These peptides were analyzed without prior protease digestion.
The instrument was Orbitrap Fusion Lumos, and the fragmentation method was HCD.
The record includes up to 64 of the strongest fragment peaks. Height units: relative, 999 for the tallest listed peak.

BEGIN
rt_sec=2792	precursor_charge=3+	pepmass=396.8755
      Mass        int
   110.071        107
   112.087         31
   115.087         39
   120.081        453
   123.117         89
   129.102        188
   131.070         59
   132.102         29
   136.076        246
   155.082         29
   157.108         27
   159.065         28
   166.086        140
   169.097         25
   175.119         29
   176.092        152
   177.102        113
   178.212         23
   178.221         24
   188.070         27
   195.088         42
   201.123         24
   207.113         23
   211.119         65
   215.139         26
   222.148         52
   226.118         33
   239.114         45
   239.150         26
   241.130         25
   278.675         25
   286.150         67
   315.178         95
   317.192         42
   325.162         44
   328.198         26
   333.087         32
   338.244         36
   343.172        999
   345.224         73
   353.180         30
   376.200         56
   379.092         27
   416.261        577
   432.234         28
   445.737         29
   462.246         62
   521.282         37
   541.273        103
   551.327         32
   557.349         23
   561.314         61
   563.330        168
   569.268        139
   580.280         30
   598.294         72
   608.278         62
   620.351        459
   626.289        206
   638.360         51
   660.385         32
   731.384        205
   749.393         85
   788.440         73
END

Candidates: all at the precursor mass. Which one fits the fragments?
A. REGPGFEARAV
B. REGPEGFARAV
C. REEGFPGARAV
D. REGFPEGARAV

Which one? B, REGPEGFARAV. Matches (b and y ions) = 5 for A, 9 for B, 3 for C and 4 for D.

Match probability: 0.99
Marked peaks:
345.224,y3
416.261,y4
563.330,y5
620.351,y6
749.393,y7
286.150,b2
343.172,b3
569.268,b5
626.289,b6
328.198,y3-NH3
731.384,y7-H2O
325.162,b3-H2O
608.278,b6-H2O
315.178,a3
541.273,a5
598.294,a6
155.082,GP internal
432.234,GFAR internal
112.087,R-NH3 immonium
120.081,F immonium